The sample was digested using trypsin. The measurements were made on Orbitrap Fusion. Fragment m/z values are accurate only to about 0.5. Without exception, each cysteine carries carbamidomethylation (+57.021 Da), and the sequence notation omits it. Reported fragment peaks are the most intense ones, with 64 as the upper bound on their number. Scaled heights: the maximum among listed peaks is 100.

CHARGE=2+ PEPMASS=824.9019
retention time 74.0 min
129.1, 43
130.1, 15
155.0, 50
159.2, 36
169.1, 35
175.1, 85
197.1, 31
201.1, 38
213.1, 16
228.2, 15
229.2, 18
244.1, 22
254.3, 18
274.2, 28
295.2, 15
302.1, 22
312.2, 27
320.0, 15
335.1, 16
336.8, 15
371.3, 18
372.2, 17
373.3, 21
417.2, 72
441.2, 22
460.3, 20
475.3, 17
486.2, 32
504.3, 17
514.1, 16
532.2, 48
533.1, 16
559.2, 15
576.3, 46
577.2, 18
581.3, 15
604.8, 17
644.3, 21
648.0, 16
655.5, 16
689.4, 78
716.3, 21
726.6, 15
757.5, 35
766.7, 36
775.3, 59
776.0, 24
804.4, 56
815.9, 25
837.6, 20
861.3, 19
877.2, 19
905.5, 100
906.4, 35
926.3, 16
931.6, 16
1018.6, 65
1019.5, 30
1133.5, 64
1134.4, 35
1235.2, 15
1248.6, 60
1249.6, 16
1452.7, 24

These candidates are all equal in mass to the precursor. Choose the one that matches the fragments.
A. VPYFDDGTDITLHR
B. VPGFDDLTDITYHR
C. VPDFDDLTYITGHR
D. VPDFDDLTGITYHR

(B)
b and y ion matches: 7 for A, 15 for B, 7 for C and 9 for D.

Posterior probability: 99%
Annotated peaks: 905.5 -> y7+; 175.1 -> y1+; 689.4 -> y5+; 1018.6 -> y8+; 1133.5 -> y9+; 1248.6 -> y10+; 775.3 -> y13++; 804.4 -> y6+; 576.3 -> y4+; 906.4 -> y7+ isotope; 169.1 -> a2+; 1134.4 -> y9+ isotope; 197.1 -> b2+; 1019.5 -> y8+ isotope; 312.2 -> y2+; 815.9 -> prec-H2O++; 1452.7 -> y12+; 373.3 -> a4+; 254.3 -> b3+; 577.2 -> y4+ isotope; 475.3 -> y3+; 1249.6 -> y10+ isotope; 295.2 -> y2-NH3+; 559.2 -> y4-NH3+